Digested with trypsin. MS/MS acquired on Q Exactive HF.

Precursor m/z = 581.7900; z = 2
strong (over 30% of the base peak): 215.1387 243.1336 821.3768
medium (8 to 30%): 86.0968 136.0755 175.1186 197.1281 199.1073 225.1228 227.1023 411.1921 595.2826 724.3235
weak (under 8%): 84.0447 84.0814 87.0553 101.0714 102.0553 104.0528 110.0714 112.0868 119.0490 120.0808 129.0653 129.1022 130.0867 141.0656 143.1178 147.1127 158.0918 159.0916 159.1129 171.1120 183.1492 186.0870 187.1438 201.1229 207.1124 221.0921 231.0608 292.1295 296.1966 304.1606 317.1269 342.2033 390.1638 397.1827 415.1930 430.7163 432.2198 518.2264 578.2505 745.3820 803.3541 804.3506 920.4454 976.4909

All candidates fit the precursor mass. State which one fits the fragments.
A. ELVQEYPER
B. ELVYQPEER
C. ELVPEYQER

ELVPEYQER, listed as C. Matched b and y ions stand at 7 for A, 7 for B and 10 for C.

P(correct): 99%
Annotation: 84.0447 = immonium E-H2O; 86.0968 = immonium L/I; 101.0714 = immonium Q; 102.0553 = a1; 112.0868 = immonium R-NH3; 136.0755 = immonium Y; 158.0918 = y1-NH3; 175.1186 = y1; 197.1281 = internal VP; 199.1073 = internal PE-CO; 215.1387 = a2; 225.1228 = b2-H2O; 227.1023 = internal PE; 243.1336 = b2; 292.1295 = internal YQ; 304.1606 = y2; 342.2033 = b3; 390.1638 = internal PEY; 411.1921 = y6++; 415.1930 = y3-NH3; 432.2198 = y3; 518.2264 = internal PEYQ; 578.2505 = y4-NH3; 595.2826 = y4; 724.3235 = y5; 804.3506 = y6-NH3; 821.3768 = y6; 920.4454 = y7